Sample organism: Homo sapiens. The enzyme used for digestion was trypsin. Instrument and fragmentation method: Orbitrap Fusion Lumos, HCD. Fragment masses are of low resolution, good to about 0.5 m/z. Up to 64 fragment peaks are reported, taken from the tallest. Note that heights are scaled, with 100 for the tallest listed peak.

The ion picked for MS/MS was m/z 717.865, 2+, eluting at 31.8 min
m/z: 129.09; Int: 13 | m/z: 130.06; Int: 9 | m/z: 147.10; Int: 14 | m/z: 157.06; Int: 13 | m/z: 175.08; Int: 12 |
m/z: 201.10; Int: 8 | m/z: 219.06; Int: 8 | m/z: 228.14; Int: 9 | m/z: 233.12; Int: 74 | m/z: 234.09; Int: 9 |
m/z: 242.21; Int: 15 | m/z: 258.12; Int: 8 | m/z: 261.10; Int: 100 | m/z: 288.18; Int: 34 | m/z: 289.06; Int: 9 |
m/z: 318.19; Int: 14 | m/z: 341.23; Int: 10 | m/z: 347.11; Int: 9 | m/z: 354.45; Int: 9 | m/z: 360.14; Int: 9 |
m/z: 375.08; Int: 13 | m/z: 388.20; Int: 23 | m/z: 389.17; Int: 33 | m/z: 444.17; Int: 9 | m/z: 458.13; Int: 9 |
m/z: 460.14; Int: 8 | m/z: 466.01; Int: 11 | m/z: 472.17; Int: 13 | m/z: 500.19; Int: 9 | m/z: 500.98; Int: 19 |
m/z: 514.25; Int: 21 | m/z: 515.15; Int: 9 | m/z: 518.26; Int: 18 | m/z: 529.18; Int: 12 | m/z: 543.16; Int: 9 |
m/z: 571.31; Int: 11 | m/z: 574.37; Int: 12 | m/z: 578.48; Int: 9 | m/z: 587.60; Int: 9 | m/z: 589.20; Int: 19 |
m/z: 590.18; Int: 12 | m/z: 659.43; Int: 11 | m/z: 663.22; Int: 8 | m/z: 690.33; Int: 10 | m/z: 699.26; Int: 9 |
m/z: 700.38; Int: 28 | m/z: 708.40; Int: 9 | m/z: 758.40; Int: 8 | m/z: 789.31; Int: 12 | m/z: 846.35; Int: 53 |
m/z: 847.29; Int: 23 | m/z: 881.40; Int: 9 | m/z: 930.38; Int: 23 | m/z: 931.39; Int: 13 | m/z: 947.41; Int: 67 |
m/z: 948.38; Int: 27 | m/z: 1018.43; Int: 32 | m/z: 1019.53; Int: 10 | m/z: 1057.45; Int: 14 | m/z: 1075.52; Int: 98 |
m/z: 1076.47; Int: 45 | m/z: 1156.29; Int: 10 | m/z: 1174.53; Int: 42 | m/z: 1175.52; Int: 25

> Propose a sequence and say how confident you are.
1) LFVGATGAEAEAGGGK 99%

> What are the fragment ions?
129.09 y1-H2O
147.10 y1
233.12 a2
261.10 y3 or b2
318.19 y4
360.14 b3
389.17 y5
500.19 y6-H2O
518.26 y6
571.31 b6-H2O
589.20 y7 or b6
699.26 b8-H2O
789.31 y9
846.35 y10
847.29 y10 iso1
930.38 y11-NH3
931.39 y11-NH3 iso1
947.41 y11
948.38 y11 iso1
1018.43 y12
1019.53 y12 iso1
1057.45 y13-H2O
1075.52 y13
1076.47 y13 iso1
1174.53 y14
1175.52 y14 iso1